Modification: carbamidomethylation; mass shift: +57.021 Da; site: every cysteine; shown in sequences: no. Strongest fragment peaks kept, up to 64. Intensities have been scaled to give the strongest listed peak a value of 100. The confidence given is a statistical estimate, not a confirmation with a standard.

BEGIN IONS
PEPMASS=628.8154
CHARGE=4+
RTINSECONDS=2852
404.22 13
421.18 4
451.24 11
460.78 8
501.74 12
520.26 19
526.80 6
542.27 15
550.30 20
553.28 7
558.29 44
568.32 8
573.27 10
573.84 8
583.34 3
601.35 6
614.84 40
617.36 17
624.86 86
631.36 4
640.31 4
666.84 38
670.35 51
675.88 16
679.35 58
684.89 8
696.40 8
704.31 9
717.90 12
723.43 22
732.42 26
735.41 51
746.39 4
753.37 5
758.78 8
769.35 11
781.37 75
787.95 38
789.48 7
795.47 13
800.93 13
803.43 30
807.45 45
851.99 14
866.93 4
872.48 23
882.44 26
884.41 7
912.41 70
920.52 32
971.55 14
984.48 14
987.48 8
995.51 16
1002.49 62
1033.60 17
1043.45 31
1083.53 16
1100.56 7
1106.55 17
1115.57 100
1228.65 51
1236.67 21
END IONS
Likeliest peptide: AHPDVFNMMLQILED[Dehydrated]GRLTDSK [very low, 25%]; or AHPDVFNMMLQILE[Dehydrated]DGRLTDSK [very low, 10%]
Positional isomers that this scan does not fully resolve.
Observed mass: 2511.232 Da
Identified fragments, assuming the first: b4 (421.18) | y9++ (501.74) | b5 (520.26) | y10++ (558.29) | PDVFN internal (573.27) | y11++ (614.84) | y12-NH3++ (670.35) | PDVFNM internal (704.31) | y13++ (735.41) | a7 (753.37) | b7 (781.37) | y14++ (800.93) | a8 (884.41) | b8 (912.41) | y9-H2O (984.48) | y9 (1002.49) | b9 (1043.45) | y10 (1115.57) | y11 (1228.65)

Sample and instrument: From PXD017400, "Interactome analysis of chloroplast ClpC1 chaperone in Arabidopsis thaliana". Sample: Arabidopsis thaliana. Cleaved with trypsin. MS/MS acquired on Q Exactive.